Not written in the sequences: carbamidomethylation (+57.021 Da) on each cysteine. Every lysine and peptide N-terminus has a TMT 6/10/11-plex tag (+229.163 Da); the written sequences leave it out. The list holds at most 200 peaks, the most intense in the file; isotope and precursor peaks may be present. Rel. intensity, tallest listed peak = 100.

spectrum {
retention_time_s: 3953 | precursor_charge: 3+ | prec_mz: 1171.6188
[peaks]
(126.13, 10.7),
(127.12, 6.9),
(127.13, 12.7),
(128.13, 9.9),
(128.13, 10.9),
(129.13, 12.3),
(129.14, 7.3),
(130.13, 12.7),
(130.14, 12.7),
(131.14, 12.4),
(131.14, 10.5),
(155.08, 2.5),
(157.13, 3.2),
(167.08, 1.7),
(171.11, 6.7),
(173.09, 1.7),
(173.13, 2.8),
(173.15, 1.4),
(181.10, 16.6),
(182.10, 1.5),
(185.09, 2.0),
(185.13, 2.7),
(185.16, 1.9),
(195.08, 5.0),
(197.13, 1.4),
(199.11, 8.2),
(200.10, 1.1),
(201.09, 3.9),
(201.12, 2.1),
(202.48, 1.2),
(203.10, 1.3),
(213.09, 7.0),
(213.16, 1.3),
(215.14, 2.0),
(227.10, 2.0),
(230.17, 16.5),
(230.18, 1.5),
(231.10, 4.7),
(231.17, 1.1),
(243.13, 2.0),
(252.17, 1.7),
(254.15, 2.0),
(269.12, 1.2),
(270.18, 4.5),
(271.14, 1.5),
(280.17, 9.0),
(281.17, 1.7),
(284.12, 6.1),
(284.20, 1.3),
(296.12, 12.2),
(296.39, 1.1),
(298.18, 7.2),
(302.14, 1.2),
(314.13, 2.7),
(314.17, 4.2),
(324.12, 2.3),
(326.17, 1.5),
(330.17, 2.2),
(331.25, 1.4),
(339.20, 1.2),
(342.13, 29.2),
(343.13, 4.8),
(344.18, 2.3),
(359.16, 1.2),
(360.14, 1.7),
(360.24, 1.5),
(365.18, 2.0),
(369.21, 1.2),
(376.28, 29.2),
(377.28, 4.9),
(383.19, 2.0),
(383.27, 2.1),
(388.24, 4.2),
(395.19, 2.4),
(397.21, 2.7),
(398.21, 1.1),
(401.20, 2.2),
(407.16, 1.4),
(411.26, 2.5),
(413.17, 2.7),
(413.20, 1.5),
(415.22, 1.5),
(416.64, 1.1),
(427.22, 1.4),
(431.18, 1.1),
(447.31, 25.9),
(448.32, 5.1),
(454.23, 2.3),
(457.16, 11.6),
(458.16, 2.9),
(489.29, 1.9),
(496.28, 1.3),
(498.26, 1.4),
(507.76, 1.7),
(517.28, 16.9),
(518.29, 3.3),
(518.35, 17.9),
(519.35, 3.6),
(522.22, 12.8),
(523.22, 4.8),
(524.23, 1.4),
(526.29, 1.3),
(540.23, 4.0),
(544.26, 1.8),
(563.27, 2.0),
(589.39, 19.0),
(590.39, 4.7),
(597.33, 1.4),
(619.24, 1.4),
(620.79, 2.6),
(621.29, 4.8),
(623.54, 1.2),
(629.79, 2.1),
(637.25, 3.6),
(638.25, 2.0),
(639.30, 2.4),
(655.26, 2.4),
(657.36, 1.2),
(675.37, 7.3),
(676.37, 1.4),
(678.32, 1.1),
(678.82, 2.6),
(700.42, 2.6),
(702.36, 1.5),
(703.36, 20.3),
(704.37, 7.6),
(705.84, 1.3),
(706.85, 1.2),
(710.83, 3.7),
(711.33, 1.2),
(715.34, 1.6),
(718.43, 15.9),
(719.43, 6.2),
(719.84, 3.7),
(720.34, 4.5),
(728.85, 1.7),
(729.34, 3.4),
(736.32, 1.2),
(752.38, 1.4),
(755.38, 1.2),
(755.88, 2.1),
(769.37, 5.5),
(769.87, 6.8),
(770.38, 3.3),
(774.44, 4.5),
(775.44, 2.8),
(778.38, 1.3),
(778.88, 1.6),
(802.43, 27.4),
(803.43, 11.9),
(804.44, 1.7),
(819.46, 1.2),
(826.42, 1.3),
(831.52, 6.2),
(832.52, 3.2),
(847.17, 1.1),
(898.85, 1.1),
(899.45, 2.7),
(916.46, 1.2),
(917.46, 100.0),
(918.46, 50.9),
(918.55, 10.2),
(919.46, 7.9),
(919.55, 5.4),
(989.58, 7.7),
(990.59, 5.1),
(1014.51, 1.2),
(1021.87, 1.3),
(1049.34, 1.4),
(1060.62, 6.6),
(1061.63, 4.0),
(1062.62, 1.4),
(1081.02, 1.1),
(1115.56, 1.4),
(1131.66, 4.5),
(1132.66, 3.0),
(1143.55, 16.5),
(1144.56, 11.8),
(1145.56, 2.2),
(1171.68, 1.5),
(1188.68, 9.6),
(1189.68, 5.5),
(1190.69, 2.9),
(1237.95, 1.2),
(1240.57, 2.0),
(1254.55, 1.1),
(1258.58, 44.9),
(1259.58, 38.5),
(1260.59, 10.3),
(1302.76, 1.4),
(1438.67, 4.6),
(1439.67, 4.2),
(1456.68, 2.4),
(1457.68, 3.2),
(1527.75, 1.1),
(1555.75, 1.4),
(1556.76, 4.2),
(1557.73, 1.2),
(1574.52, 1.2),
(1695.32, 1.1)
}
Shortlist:
  GTEWVDPEDPTVIAETELLGAAASIEAAAK (99%)
PTMs: only the fixed ones
Chemical formula: C150[13C]8H252N34[15N]2O53
Error: +0.2 ppm
Bond coverage: 21 of 29
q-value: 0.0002
What each peak is: 126.13: reporter, 127.12: reporter, 127.13: reporter, 128.13: reporter, 128.13: reporter, 129.13: reporter, 129.14: reporter, 130.13: reporter, 130.14: reporter, 131.14: reporter, 131.14: reporter, 157.13: internal IA-CO, 171.11: internal LG, 173.09: internal AE-CO, 173.13: internal TV-CO, 181.10: internal PT-H2O, 182.10: internal PT-H2O iso1, 185.09: internal DP-CO, 185.13: internal IA, 185.16: internal VI-CO, 199.11: internal PT, 200.10: internal GAA, 201.09: internal AE, 201.12: internal TV, 203.10: internal TE-CO, 213.09: internal DP, 213.16: internal VI, 215.14: internal EL-CO, 227.10: internal PE, 230.17: cleaved tag, 231.10: internal TE, 231.17: cleaved tag iso1, 243.13: internal EL, 271.14: internal GAAA, 280.17: internal PTV-H2O, 281.17: internal PTV-H2O iso1, 284.12: internal AET-H2O, 284.20: internal VIA, 296.12: internal DPT-H2O, 298.18: internal PTV, 302.14: internal AET, 314.13: internal DPT, 314.17: internal IAE, 324.12: internal DPE-H2O, 326.17: internal TEL-H2O, 330.17: internal SIE, 342.13: internal DPE, 343.13: internal DPE iso1, 344.18: internal TEL, 360.14: internal ETE, 360.24: a2, 376.28: y1, 377.28: y1 iso1, 388.24: b2, 401.20: internal ASIE, 411.26: internal PTVI, 413.20: internal DPTV, 415.22: internal IAET, 431.18: internal AETE, 447.31: y2, 448.32: y2 iso1, 457.16: internal DPED, 458.16: internal DPED iso1, 489.29: a3, 517.28: b3, 518.29: b3 iso1, 518.35: y3, 519.35: y3 iso1, 540.23: internal PEDPT, 589.39: y4, 590.39: y4 iso1, 639.30: internal PEDPTV, 675.37: a4, 676.37: a4 iso1, 700.42: y5-H2O, 703.36: b4, 704.37: b4 iso1, 718.43: y5, 719.43: y5 iso1, 774.44: a5, 775.44: a5 iso1, 802.43: b5, 803.43: b5 iso1, 804.44: b5 iso2, 831.52: y6, 832.52: y6 iso1, 899.45: b6-H2O, 917.46: b6, 918.46: b6 iso1, 918.55: y7, 919.46: b6 iso2, 919.55: y7 iso1, 989.58: y8, 990.59: y8 iso1, 1014.51: b7, 1060.62: y9, 1061.63: y9 iso1, 1062.62: y9 iso2, 1115.56: a8, 1131.66: y10, 1132.66: y10 iso1, 1143.55: b8, 1144.56: b8 iso1, 1145.56: b8 iso2, 1188.68: y11, 1189.68: y11 iso1, 1190.69: y11 iso2, 1240.57: b9-H2O, 1258.58: b9, 1259.58: b9 iso1, 1260.59: b9 iso2, 1438.67: b11-H2O, 1439.67: b11-H2O iso1, 1456.68: b11, 1457.68: b11 iso1, 1527.75: a12, 1555.75: b12

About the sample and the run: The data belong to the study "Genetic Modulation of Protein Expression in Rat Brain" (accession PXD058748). Derived from Rattus norvegicus. Conditions of this sample: material: whole brain. The proteins were cleaved with trypsin. Instrument: Orbitrap Fusion, HCD.